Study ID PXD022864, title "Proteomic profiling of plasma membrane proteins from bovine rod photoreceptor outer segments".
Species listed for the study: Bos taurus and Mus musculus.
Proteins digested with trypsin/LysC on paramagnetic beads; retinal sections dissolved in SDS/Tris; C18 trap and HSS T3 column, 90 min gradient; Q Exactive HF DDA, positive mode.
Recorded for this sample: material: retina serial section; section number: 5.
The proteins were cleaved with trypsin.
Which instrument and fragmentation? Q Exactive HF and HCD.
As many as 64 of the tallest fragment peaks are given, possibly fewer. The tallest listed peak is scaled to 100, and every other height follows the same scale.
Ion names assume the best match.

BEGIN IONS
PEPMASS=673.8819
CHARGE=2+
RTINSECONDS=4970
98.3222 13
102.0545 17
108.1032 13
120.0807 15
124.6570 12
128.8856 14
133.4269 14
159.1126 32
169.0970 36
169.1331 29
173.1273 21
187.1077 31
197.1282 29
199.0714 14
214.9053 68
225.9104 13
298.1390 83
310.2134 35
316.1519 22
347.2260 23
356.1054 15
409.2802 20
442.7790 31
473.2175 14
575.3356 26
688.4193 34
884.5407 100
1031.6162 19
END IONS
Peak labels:
347.2260: y3 +SLK
575.3356: y5 +VE
688.4193: y6 +I
884.5407: y8 +PV
442.7790: y8^2+
1031.6162: y9 +F
187.1077: b2 +VS
316.1519: b3 +E
169.0970: b2-H2O
298.1390: b3-H2O
159.1126: a2
169.1331: int(PV-CO)
197.1282: int(PV)
310.2134: int(PVI)
409.2802: int(PVIV)
102.0545: imm. E
120.0807: imm. F
Peptide: VSEFPVIVESLK, high, 99%
Mods: none
Calculated monoisotopic mass: 1345.7493 Da
Error: -0.1 ppm
Explained intensity: 73%
Neutral mass: 1345.749 Da